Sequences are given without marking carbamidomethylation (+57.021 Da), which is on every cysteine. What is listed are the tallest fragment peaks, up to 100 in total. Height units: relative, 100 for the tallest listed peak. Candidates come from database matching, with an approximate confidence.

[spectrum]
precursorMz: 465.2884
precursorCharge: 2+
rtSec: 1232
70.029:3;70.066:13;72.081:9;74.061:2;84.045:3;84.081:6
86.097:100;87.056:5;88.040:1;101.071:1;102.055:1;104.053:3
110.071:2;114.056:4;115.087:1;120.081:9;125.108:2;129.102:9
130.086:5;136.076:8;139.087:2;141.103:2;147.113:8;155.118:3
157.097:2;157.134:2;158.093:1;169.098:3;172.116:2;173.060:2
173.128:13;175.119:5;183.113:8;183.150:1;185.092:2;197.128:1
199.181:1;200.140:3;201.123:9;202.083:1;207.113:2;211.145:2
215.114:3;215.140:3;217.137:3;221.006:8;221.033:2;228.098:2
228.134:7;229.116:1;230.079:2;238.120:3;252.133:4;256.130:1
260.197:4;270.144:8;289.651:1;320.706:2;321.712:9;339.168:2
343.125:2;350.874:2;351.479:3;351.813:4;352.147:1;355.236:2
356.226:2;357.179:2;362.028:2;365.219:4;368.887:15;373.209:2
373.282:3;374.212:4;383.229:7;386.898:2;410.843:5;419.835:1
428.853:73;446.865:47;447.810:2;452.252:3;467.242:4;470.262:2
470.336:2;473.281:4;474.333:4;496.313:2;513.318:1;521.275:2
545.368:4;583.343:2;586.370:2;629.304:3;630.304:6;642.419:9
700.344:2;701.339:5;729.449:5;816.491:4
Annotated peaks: -
Putative peptide: unidentified
Neutral mass: 928.562 Da

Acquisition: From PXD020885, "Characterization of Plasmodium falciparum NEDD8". The sample material stems from Saccharomyces cerevisiae. Conditions of this sample: strain: BY4741; material: anti-HA immunoprecipitate of cell lysate; genotype: rub1 deletion expressing HA-tagged P. falciparum NEDD8; treatment: anti-HA immunoprecipitation; medium: YPD; extract: in-gel tryptic digest. The peptides result from digestion with trypsin. For these measurements the instrument was Q Exactive HF and fragmentation was done by HCD.